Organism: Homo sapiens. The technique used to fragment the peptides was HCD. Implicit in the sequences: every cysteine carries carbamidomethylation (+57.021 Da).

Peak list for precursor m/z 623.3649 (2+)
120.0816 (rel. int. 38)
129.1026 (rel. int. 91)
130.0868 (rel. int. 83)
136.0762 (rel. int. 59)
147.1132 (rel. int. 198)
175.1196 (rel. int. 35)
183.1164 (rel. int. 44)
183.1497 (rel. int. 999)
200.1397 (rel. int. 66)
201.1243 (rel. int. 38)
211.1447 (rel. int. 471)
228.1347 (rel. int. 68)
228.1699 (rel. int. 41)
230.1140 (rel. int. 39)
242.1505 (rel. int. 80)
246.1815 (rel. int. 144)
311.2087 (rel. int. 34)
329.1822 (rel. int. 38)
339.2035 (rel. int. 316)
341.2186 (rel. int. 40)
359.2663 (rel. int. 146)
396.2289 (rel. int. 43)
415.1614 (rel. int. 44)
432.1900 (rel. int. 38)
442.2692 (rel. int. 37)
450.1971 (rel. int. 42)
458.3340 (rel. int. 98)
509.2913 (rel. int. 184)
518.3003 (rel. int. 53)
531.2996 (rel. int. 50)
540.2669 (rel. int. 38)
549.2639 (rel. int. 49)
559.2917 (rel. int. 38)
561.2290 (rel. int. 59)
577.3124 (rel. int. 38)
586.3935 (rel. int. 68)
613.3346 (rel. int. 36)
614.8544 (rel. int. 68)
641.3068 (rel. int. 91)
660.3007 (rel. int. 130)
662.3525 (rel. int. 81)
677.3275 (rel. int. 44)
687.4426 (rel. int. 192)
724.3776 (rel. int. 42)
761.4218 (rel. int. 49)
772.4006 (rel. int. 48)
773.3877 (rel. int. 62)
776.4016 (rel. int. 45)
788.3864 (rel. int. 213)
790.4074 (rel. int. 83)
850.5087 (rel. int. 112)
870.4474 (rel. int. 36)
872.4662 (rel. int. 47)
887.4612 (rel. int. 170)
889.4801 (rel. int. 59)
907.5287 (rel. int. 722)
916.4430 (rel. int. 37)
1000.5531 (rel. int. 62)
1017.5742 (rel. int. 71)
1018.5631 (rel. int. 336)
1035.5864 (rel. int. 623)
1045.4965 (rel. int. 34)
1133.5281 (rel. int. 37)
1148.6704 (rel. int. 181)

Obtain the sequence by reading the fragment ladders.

For the precursor at m/z 623.3649 in charge state 2+, the neutral mass is 1244.715 Da.

The y series goes from the C-terminus, and its starting value is water plus a proton (19.018):
y1 147.1132: +128.0954 = K
y2 246.1815: +99.0683 = V
y3 359.2663: +113.0848 = L/I
y4 458.3340: +99.0677 = V
y5 586.3935: +128.0595 = Q
y6 687.4426: +101.0491 = T
y7 850.5087: +163.0661 = Y
y8 907.5287: +57.0200 = G
y9 1035.5864: +128.0577 = Q
y10 1148.6704: +113.0840 = L/I
The whole peptide (MH+) lies 97.05 above the last y ion, matching P

b series (read from the N-terminus; start 1.007, a proton):
b2 211.1447: +210.1374 = a gap consistent with L/I + P
b3 339.2035: +128.0588 = Q
b4 396.2289: +57.0254 = G
b5 559.2917: +163.0628 = Y
b? 887.4612: +328.1695 = a gap, left open
b? 1000.5531: +113.0919 = L/I
The last b ion falls 227.16 short of MH+ minus water, which corresponds to a gap consistent with K + V

PLQGYTQVLVK is the matched peptide, and its calculated mass is 1244.713 Da. The steps do not tell L from I, so the letters chosen there are not shown by the ladders.

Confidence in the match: 0.99
Ions assigned: 147.1132 = y_1 +K | 246.1815 = y_2 +V | 359.2663 = y_3 +L | 458.3340 = y_4 +V | 586.3935 = y_5 +Q | 687.4426 = y_6 +T | 850.5087 = y_7 +Y | 907.5287 = y_8 +G | 1035.5864 = y_9 +Q | 518.3003 = y_9++ | 1148.6704 = y_10 +L | 211.1447 = b_2 +PL | 339.2035 = b_3 +Q | 396.2289 = b_4 +G | 559.2917 = b_5 +Y | 887.4612 = b_8 +TQV | 1000.5531 = b_9 +L | 129.1026 = y_1-H2O | 130.0868 = y_1-NH3 | 228.1699 = y_2-H2O | 1017.5742 = y_9-H2O | 1018.5631 = y_9-NH3 | 509.2913 = y_9-H2O++ | 870.4474 = b_8-NH3 | 183.1497 = a_2 | 311.2087 = a_3 | 614.8544 = parent-NH3++ | 200.1397 = int QV-CO | 228.1347 = int QV | 230.1140 = int TQ | 242.1505 = int LQ | 329.1822 = int TQV | 341.2186 = int QVL | 442.2692 = int TQVL | 450.1971 = int QGYT | 136.0762 = imm Y